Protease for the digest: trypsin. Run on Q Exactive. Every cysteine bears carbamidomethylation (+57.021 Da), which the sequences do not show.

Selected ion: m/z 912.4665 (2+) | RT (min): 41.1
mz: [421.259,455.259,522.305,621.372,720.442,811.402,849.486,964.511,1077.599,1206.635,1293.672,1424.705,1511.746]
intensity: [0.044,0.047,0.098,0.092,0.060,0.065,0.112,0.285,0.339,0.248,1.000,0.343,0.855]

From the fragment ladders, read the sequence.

Precursor: m/z 912.4665; charge: 2+; neutral mass: 1822.918 Da.

The y-ion series, read from the C-terminus, with a start of 19.018 (water plus a proton):
y(n) 421.259: +402.241 = a gap (residues unknown)
y(n) 522.305: +101.046 = T
y(n) 621.372: +99.067 = V
y(n) 720.442: +99.070 = V
y(n) 849.486: +129.044 = E
y(n) 964.511: +115.025 = D
y(n) 1077.599: +113.088 = L/I
y(n) 1206.635: +129.036 = E
y(n) 1293.672: +87.037 = S
y(n) 1424.705: +131.033 = M
y(n) 1511.746: +87.041 = S
From: last y ion; to: whole peptide (MH+); difference: 312.18 = a gap (residues unknown)

Result: <312.18>SMSELDEVVT<402.241>, incomplete where a mass is shown. L stands for leucine or isoleucine, which have the same mass.

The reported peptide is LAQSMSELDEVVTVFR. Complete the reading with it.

- LAQ: calculated 312.180, observed 312.18
- VFR: calculated 402.238, observed 402.241
Total: 1822.913 Da calculated, 1822.918 Da from the precursor.

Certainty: 99%
Matched peaks: y3 at 421.259, y4 at 522.305, y5 at 621.372, y6 at 720.442, y14-H2O(2+) at 811.402, y7 at 849.486, y8 at 964.511, y9 at 1077.599, y10 at 1206.635, y11 at 1293.672, y12 at 1424.705, y13 at 1511.746